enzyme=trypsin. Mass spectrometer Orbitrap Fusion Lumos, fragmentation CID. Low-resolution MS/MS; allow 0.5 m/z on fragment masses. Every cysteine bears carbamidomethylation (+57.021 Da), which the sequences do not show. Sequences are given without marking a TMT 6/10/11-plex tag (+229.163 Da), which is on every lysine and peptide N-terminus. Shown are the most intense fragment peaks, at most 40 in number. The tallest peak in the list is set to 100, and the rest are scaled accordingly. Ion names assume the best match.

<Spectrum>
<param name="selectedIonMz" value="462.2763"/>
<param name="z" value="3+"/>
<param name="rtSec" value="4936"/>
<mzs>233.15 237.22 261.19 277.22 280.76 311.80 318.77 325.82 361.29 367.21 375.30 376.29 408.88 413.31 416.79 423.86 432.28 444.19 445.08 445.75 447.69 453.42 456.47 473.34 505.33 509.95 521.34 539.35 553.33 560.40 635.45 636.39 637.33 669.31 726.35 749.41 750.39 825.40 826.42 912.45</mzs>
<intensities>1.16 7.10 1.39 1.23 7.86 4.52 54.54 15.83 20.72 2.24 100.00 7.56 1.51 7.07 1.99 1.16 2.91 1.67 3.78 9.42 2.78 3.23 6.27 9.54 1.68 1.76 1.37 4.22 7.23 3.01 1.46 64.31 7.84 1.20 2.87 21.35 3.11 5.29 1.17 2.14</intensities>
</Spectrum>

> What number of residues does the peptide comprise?
7 residues in total.

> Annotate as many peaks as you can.
- y2 +YK, 539.35
- y3 +P, 636.39
- y3^2+, 318.77
- b1 +H, 367.21
- b2 +W, 553.33
- b3^2+ +P, 325.82
- b4 +V, 749.41
- b4^2+, 375.30
- y3 isotope, 637.33
- b4 isotope, 750.39

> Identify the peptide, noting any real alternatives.
HWPVPYK
ID confidence: 99%